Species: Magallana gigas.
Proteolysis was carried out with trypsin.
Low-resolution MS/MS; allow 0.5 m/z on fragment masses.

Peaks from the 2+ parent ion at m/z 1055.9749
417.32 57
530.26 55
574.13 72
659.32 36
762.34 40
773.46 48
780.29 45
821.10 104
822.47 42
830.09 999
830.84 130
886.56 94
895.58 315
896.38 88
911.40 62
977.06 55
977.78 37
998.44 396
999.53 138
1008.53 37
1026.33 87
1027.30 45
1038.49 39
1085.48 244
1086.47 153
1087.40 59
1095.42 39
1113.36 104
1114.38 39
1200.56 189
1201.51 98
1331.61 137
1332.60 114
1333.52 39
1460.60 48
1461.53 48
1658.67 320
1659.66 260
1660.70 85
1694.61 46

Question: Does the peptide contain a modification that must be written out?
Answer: Modifications to report: none.

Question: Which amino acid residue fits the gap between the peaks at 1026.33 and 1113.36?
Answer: That is a gap of 87.03, so it matches serine (S) (residue mass 87.03).

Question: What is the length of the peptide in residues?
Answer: 18 residues long.

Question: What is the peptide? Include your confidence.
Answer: ASYMPTEMDSPQNEILER [near certain]

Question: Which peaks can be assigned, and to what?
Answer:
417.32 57 y3
530.26 55 y4
574.13 72 none
659.32 36 y5
762.34 40 b7-18
773.46 48 y6
780.29 45 b7
821.10 104 y14-18^2
822.47 42 none
830.09 999 y14^2
830.84 130 none
886.56 94 y15-18^2
895.58 315 y15^2
896.38 88 none
911.40 62 b8
977.06 55 y16^2
977.78 37 none
998.44 396 y8
999.53 138 y8 M+1
1008.53 37 none
1026.33 87 b9
1027.30 45 b9 M+1
1038.49 39 none
1085.48 244 y9
1086.47 153 y9 M+1
1087.40 59 none
1095.42 39 b10-18
1113.36 104 b10
1114.38 39 b10 M+1
1200.56 189 y10
1201.51 98 y10 M+1
1331.61 137 y11
1332.60 114 y11 M+1
1333.52 39 none
1460.60 48 y12
1461.53 48 y12 M+1
1658.67 320 y14
1659.66 260 y14 M+1
1660.70 85 none
1694.61 46 b15

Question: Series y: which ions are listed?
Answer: y3, y4, y5, y6, y8, y9, y10, y11, y12, y14, y15 and y16.

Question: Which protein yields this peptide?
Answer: SH3 domain-containing protein (A0A8W8NMK0), residues 298 to 315; it is shared, with other genes numbering 3.

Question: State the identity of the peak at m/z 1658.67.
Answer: Ion y14 is the peak at m/z 1658.67: the last 14 residues (PTEMDSPQNEILER), charge 1+.

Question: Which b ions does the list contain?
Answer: b7, b8, b9, b10 and b15.